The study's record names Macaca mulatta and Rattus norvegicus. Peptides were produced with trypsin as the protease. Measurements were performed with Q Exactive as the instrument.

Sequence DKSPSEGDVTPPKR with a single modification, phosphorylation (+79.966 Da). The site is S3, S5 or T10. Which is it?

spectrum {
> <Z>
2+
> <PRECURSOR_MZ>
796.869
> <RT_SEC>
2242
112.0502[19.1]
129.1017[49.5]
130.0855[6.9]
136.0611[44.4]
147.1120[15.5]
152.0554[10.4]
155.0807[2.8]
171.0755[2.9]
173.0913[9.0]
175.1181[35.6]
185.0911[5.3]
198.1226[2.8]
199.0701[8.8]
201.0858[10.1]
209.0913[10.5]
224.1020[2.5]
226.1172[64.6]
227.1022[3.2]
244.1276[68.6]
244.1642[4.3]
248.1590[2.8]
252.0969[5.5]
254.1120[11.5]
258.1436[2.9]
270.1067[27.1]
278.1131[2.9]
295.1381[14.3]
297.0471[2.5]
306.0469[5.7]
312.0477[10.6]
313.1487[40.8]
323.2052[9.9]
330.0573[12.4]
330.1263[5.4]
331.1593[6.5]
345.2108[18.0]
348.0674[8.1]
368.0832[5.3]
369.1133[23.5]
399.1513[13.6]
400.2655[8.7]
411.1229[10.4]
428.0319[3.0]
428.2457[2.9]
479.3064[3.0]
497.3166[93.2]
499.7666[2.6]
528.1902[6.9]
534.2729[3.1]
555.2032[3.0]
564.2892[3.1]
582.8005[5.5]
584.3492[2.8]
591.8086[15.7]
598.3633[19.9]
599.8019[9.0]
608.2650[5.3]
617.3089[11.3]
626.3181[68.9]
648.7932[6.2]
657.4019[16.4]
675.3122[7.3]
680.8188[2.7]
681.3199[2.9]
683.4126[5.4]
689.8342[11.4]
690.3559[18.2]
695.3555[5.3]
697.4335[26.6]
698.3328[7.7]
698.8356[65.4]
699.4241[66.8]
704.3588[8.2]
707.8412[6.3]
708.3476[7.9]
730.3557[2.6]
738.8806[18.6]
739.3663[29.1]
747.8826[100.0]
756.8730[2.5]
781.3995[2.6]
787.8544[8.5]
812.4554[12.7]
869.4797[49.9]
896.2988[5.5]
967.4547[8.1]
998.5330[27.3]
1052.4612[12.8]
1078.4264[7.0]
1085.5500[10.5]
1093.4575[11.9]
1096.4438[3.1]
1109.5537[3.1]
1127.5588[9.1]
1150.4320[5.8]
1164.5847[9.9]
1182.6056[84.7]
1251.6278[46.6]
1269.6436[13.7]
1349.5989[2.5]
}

For y11++ at 591.8086, y10 at 1085.5500 and y11 at 1182.6056, S3 gives a match and placement on S5 gives none. Localization to S3 is in line with y8 at 869.4797, y9 at 998.5330 and y11 at 1182.6056; localization to T10 is not. Result: site S3, DKS[+79.9663]PSEGDVTPPKR.

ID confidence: 0.99
Labelled peaks: {"y1": 175.1181, "int PS": 185.0911, "b2-H2O": 226.1172, "b2-NH3": 227.1022, "b2": 244.1276, "b3-H3PO4": 313.1487, "int PPK": 323.2052, "y3": 400.2655, "b3": 411.1229, "y4-H2O": 479.3064, "y4": 497.3166, "y9++": 499.7666, "y10-H2O++": 534.2729, "y11-H2O++": 582.8005, "y11++": 591.8086, "y5": 598.3633, "y12-H3PO4++": 626.3181, "y12++": 675.3122, "y13-H3PO4++": 690.3559, "y6": 697.4335, "y13-H2O++": 730.3557, "parent-H3PO4++": 747.8826, "parent-H2O++": 787.8544, "y7": 812.4554, "y8": 869.4797, "b8": 896.2988, "y9": 998.5330, "y10": 1085.5500, "y11-H2O": 1164.5847, "y11": 1182.6056, "y12-H3PO4": 1251.6278, "y12": 1349.5989}